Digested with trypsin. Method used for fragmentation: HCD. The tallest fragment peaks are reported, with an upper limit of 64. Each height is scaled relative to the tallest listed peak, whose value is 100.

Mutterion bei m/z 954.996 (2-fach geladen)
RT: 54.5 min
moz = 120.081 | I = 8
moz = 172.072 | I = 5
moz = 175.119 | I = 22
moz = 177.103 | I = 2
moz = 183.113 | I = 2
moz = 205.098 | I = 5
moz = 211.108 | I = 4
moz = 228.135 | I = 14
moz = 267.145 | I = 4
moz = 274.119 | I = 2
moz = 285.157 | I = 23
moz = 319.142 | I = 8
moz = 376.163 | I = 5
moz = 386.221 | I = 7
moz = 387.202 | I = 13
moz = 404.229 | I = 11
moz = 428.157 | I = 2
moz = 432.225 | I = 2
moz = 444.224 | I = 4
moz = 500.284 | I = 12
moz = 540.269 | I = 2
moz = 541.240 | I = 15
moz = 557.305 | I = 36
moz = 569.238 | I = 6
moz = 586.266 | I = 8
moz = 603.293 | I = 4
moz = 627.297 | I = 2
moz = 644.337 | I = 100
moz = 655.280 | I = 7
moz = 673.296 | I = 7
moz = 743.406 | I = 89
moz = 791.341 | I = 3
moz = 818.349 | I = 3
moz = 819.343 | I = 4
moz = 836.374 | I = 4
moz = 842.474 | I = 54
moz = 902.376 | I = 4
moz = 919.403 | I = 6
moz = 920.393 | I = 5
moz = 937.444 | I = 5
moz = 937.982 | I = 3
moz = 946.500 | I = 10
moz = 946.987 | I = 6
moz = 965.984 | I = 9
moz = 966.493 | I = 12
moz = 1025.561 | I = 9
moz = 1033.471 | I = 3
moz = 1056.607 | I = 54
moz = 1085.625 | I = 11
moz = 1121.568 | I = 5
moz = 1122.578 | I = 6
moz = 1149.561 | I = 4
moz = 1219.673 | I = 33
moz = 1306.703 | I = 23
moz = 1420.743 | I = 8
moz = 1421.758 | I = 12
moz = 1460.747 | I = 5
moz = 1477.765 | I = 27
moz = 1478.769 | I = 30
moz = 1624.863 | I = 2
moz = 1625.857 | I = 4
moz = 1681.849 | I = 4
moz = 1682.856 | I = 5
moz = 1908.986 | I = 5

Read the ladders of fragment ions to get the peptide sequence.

With a charge of 2+, the precursor at m/z 954.996 amounts to 1907.977 Da as a neutral molecule.

The y series goes from the C-terminus, and its starting value is water plus a proton (19.018):
y1 175.119: +156.101 = R
y? 500.284: +325.165 = residues not identified by this step
y? 557.305: +57.021 = G
y? 644.337: +87.032 = S
y? 743.406: +99.069 = V
y? 842.474: +99.068 = V
y? 1056.607: +214.133 = a gap that may be L/I + T (this step gives no order)
y? 1219.673: +163.066 = Y
y? 1306.703: +87.030 = S
y? 1420.743: +114.040 = N
y? 1477.765: +57.022 = G
y? 1681.849: +204.084 = a gap that may be F + G (this step gives no order)
MH+ minus the last y ion: 227.14 = a gap that may be A + R, or L/I + N, or Q + V (this step gives no order)

Here is the b series, read from the N-terminus and starting from a proton (1.007):
b2 228.135: +227.128 = a gap that may be A + R, or L/I + N, or Q + V (this step gives no order)
b3 285.157: +57.022 = G
b4 432.225: +147.068 = F
b6 603.293: +171.068 = a gap that may be G + N (this step gives no order)

Combined: [227.128 Da]GFGNSY[214.133 Da]VVSG[325.165 Da]R. These steps give only the mass of each gap.

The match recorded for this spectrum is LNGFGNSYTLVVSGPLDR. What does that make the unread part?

- LN: calculated 227.127, observed 227.128
- TL: calculated 214.132, observed 214.133
- PLD: calculated 325.164, observed 325.165
Calculated mass 1907.974 Da; observed 1907.977 Da.

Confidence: 99%
Peak assignments: 120.081 is immonium F, 172.072 is NG internal, 175.119 is y1, 177.103 is GF-28 internal, 205.098 is GF internal, 211.108 is b2-17, 228.135 is b2, 267.145 is b3-18, 285.157 is b3, 319.142 is NGF internal, 376.163 is NGFG internal, 404.229 is a4, 432.225 is b4, 500.284 is y4, 557.305 is y5, 586.266 is b6-17, 603.293 is b6, 644.337 is y6, 673.296 is b7-17, 743.406 is y7, 842.474 is y8, 1056.607 is y10, 1149.561 is b11-17, 1219.673 is y11, 1306.703 is y12, 1420.743 is y13, 1421.758 is y13 M+1, 1460.747 is y14-17, 1477.765 is y14, 1478.769 is y14 M+1, 1681.849 is y16, 1682.856 is y16 M+1, 1908.986 is precursor